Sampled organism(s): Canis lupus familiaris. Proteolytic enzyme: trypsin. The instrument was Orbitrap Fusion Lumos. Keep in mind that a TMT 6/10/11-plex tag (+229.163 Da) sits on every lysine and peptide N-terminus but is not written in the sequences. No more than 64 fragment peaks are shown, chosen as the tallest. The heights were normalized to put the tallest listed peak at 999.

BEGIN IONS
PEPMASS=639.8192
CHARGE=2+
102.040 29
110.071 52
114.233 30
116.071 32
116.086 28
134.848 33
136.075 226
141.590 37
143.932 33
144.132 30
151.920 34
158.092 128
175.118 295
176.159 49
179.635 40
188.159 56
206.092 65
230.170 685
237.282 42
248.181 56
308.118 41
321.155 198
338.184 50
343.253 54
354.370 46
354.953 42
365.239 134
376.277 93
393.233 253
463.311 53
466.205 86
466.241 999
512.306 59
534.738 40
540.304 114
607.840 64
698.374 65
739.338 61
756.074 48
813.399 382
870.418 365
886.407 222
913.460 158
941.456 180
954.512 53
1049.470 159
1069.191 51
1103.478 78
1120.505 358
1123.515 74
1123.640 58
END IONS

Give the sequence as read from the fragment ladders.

The neutral mass of the precursor (m/z 639.8192, 2+) is 1277.624 Da.

y ladder from the C-terminus, baseline water + proton = 19.018:
y1 175.118: +156.100 = R
y2 338.184: +163.066 = Y
y ion 466.241: +128.057 = maybe Q, or A + G; order not shown
y ion 739.338: +273.097 = maybe S + W; order not shown
y ion 886.407: +147.069 = F
Delta (MH+ - last y): 392.22 = Y with the terminal +229.16

b series, reading in from the N-terminus, initial value a proton (1.007):
b1 393.233: +392.226 = Y with the terminal +229.16
b2 540.304: +147.071 = F
b4 698.374: +158.070 = maybe A + S, or G + T; order not shown
b5 813.399: +115.025 = D
b6 870.418: +57.019 = G
b7 941.456: +71.038 = A
From the final b ion to the whole peptide (MH+ minus water): 319.16 = maybe R + Y; order not shown

Result: YF[158.070]DGAYR, incomplete where a mass is shown.

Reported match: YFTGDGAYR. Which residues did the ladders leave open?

158.070 Da is TG, whose residues add up to 158.069.
Its calculated mass is 1277.624 Da, and the precursor gives 1277.624.

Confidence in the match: 99%
Peak identities: 136.08 Imm-Y; 158.09 y1-NH3; 175.12 y1; 230.17 cleaved tag; 321.16 y2-NH3; 338.18 y2; 365.24 a1; 393.23 b1; 466.24 y4; 512.31 a2; 540.30 b2; 698.37 b4; 739.34 y7; 813.40 b5; 870.42 b6; 886.41 y8; 913.46 a7; 941.46 b7